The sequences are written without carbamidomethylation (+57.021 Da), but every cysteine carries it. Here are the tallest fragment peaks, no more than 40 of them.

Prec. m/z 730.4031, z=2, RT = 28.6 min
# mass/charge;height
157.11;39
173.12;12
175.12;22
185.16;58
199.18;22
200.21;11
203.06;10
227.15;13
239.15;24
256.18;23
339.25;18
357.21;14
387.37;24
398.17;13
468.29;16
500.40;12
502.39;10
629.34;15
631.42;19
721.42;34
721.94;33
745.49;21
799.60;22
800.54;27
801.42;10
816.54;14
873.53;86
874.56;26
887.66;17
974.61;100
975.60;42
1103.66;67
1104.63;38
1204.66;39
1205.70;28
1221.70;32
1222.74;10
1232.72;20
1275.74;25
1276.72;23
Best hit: ALATETGANMILVR (almost certain)
Mods: none
Chemical formula: C62H110N18O20S
Calculated mass: 1458.7864 Da
Precursor mass error: +3.6 ppm
Cleavages seen: 11 of 13
Source protein: AAA family ATPase, CDC48 subfamily (Nmar_1223, A9A5W4)
Measured neutral mass: 1458.792 Da
Residues whose order the peaks leave open: A1-L2, L12-V13
Fragment assignments:
- a2 or y1-18, 157.11
- y1, 175.12
- b2, 185.16
- b3-17, 239.15
- b3, 256.18
- b4-18, 339.25
- b4, 357.21
- y3, 387.37
- b5-18, 468.29
- y4, 500.40
- y12-18(2+), 629.34
- y5, 631.42
- precursor-18(2+), 721.42
- y6, 745.49
- y7, 816.54
- y8, 873.53
- y8 isotope, 874.56
- y9, 974.61
- y9 isotope, 975.60
- y10, 1103.66
- y10 isotope, 1104.63
- y11, 1204.66
- y11 isotope, 1205.70
- y12, 1275.74
- y12 isotope, 1276.72

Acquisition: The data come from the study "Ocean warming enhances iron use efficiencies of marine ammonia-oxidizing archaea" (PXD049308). Organism(s): Nitrosopumilus maritimus SCM1. The digest was prepared with trypsin. Instrument: Orbitrap Fusion. Fragment masses are of low resolution, good to about 0.5 m/z.